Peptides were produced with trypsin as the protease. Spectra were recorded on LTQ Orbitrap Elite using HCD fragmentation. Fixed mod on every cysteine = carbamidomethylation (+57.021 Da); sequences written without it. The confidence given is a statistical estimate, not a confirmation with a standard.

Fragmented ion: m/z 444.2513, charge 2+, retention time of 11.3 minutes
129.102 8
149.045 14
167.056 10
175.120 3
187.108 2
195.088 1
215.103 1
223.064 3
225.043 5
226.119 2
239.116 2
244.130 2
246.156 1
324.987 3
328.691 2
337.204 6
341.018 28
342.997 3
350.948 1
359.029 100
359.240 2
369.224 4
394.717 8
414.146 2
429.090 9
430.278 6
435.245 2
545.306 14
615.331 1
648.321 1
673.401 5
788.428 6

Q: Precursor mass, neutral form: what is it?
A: 886.488 Da; that is (m/z − 1.00728) times 2.

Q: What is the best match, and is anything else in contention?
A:
  VDKDAIAR (99%)

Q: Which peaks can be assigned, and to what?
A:
y1 175.12
a2 187.11
b2 215.10
y2 246.16
y6-NH3 2+ 328.69
y6 2+ 337.20
y3 359.24
y7 2+ 394.72
y4 430.28
p-H2O 2+ 435.25
y5 545.31
y6 673.40
y7 788.43

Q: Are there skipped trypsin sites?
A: The sequence shows 1: after K3.

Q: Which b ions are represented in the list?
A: b2.

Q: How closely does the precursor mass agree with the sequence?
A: Theoretical m/z 444.2509; mass error +0.9 ppm.

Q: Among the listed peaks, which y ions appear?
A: y1, y2, y3, y4, y5, y6 and y7.